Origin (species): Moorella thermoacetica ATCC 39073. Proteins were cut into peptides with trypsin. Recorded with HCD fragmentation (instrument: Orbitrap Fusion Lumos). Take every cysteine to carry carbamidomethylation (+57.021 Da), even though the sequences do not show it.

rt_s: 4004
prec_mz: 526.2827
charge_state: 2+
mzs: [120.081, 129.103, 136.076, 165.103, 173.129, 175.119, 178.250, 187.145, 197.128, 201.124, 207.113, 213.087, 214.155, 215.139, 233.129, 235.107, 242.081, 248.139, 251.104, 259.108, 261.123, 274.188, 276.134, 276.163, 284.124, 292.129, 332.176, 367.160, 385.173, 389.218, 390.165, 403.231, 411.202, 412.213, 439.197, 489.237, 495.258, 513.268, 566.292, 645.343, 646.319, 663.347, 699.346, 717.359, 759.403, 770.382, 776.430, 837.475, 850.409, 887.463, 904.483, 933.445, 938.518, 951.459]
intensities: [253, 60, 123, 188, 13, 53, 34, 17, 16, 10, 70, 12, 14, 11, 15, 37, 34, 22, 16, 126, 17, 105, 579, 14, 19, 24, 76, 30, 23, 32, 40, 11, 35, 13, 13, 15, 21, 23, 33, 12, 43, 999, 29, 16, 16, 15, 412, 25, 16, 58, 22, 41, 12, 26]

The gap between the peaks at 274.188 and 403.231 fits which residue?
The match is glutamate (E): gap 129.043, residue mass 129.043.

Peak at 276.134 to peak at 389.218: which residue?
The gap is 113.084, which matches leucine or isoleucine (L/I), residue mass 113.084.

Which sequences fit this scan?
FQIPYEVR (confidence 99%)

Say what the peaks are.
120.081 is Imm-F; 136.076 is Imm-Y; 175.119 is y1; 233.129 is int PY-CO; 248.139 is a2; 259.108 is b2-NH3; 261.123 is int PY; 274.188 is y2; 276.134 is b2; 332.176 is y5 2+; 389.218 is b3; 390.165 is int PYE; 403.231 is y3; 489.237 is int PYEV; 566.292 is y4; 646.319 is y5-NH3; 663.347 is y5; 759.403 is y6-NH3; 776.430 is y6; 887.463 is y7-NH3; 904.483 is y7